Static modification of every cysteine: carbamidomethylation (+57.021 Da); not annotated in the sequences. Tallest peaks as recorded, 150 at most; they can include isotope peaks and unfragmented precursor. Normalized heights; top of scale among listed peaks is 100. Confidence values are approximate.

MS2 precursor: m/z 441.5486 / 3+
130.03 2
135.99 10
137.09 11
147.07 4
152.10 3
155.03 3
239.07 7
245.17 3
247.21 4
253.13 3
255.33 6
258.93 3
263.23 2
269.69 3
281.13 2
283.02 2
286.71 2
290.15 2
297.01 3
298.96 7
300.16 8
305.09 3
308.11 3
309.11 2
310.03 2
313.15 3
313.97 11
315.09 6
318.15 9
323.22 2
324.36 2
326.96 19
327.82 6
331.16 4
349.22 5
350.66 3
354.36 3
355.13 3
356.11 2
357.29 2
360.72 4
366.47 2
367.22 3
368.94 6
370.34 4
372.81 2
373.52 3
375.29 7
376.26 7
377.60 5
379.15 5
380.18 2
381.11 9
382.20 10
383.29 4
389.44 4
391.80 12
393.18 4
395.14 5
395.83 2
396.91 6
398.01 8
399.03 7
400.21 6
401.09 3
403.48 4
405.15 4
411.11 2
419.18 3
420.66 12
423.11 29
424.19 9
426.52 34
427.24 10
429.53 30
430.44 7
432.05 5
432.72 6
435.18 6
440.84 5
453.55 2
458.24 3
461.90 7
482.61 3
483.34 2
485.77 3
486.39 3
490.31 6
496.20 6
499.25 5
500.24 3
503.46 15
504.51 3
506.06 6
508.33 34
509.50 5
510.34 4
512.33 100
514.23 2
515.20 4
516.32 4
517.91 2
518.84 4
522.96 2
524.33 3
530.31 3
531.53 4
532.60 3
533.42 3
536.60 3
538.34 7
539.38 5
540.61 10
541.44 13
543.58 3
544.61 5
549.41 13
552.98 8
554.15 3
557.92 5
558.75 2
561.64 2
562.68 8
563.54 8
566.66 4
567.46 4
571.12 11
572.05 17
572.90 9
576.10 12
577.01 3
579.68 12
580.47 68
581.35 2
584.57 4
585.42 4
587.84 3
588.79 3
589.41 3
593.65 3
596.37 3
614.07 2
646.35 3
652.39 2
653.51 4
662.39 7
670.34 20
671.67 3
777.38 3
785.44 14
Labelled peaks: 427.24 y4, 541.44 y5, 670.34 y6, 785.44 y7, 512.33 y9²⁺, 580.47 y10²⁺, 538.34 b4, 391.80 b6²⁺, 549.41 b9²⁺, 137.09 y1-H2O, 503.46 y9-H2O²⁺, 318.15 b5-H2O²⁺
Match: YK(+8)THDENNSAK(+8) (prob. 99%)
Mods: a heavy SILAC label on K2 and a heavy SILAC label on K11
Elemental formula: C42[13C]12H83N13[15N]4O21
Precursor error: +0.5 ppm
Matched intensity: 28%
Cleavages seen: 7 of 10
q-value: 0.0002
Source protein: Small ribosomal subunit protein uS17 (rpsQ, A6QJ83)
Position in protein: 46-56
Order not fixed by the main ion series: T3-H4, N8-S9, A10-K11

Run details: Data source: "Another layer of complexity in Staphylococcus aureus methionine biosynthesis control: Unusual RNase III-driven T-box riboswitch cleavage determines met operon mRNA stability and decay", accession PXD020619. Organism: Staphylococcus aureus subsp. aureus str. Newman. Proteins were proteolysed with trypsin. Method used for fragmentation: CID. Fragment masses are of low resolution, good to about 0.5 m/z.